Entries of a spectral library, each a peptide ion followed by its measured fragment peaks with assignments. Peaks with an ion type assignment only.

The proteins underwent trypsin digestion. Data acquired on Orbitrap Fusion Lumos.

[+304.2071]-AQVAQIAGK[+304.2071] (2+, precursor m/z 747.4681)
305.214(217)(intact tag) 348.257(134)(a1)
376.251(698)(b1) 451.320(323)(y1)
476.316(146)(a2) 504.310(961)(b2)
508.341(801)(y2) 575.383(256)(a3)
579.378(919)(y3) 603.378(785)(b3)
674.415(699)(b4) 692.463(497)(y4)
738.955(172)(precursor-NH3(2+)) 774.474(143)(a5)
802.473(999)(b5) 820.521(397)(y5)
887.567(96)(a6) 891.558(631)(y6)
915.557(690)(b6) 986.595(459)(b7)
990.626(247)(y7) 1043.618(110)(b8)
1118.686(207)(y8)
Probability: 0.99

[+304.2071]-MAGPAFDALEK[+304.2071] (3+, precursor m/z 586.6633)
120.081(248)(immonium F) 263.102(146)(FD internal)
305.214(97)(intact tag) 334.138(55)(AFD internal)
408.260(21)(a1) 431.192(103)(PAFD internal)
436.254(186)(b1) 451.320(543)(y1)
507.291(162)(b2) 562.350(102)(y2-H2O)
564.313(999)(b3) 580.362(620)(y2)
693.448(200)(y3) 704.408(119)(a5)
732.402(652)(b5) 764.483(66)(y4)
994.497(135)(b7) 1065.535(92)(b8)
Probability: 0.99

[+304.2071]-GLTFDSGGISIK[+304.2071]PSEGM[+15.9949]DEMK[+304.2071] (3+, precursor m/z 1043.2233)
305.213(172)(intact tag) 362.237(118)(b1)
447.326(128)(a2) 451.319(158)(y1)
475.320(290)(b2) 576.366(185)(b3)
582.357(123)(y2) 711.403(128)(y3)
838.462(337)(b5) 893.021(645)(b12(2+))
966.484(115)(y6-CH4SO) 1021.890(370)(precursor-CH4SO(3+))
1022.219(999)(precursor-CH4SO(3+) iso1) 1039.531(123)(b8)
1152.612(144)(b9) 1239.635(133)(b10)
1279.613(490)(y9-CH4SO) 1343.613(358)(y9)
1352.726(109)(b11)
Probability: 0.95

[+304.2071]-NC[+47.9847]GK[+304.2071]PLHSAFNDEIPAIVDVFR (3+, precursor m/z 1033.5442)
175.118(141)(y1) 305.214(316)(intact tag)
419.257(561)(b1) 421.255(532)(y3)
462.336(141)(GK[+304.2071]-CO internal) 490.329(218)(GK[+304.2071] internal)
530.291(354)(b4(2+)) 570.249(155)(b2)
627.271(354)(b3) 641.324(176)(C[+47.9847]GK[+304.2071] internal)
916.526(999)(y8) 1029.606(249)(y9)
1031.579(150)(a4) 1059.569(531)(b4)
1158.655(263)(y10) 1265.191(208)(y20(2+))
1273.671(142)(y11) 1387.720(230)(y12)
1534.783(171)(y13) 1535.799(195)(y13 iso1)
1605.827(144)(y14) 1692.869(197)(y15)
2040.050(268)(y18) 2041.055(554)(y18 iso1)
Probability: 0.90